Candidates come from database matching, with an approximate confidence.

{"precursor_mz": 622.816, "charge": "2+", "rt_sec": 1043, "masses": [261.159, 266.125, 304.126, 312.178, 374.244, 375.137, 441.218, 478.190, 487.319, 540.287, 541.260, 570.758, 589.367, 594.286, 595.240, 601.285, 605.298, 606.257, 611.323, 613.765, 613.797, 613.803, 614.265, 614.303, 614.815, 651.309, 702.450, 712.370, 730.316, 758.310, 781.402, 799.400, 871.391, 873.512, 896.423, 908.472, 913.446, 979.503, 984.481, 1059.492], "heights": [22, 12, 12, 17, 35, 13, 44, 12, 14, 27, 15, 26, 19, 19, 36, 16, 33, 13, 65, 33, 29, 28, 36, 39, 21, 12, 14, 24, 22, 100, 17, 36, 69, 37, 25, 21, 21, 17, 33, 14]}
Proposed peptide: HQAEEYILNK
Chance of being right: 99%
Mods: none
Matched intensity: 42%
Precursor neutral mass: 1243.617 Da
Order not shown by the fragments: H1-Q2, N9-K10
Marked peaks:
758.31  b6
871.39  b7
614.30  p-NH3(2+)
595.24  b5
374.24  y3
984.48  b8
613.80  p-H2O(2+)
261.16  y2
730.32  a6
908.47  y7
979.50  y8
541.26  b9-NH3(2+)
487.32  y4
266.13  b2

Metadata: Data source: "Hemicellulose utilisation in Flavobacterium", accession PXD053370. The sample was sourced from Flavobacterium sp. F52. Conditions of this sample: strain: DSM2064 (UW101); material: whole cells; medium: minimal A medium with xyloglucan. Proteins were proteolysed with trypsin. Measurements were performed with Orbitrap Fusion as the instrument.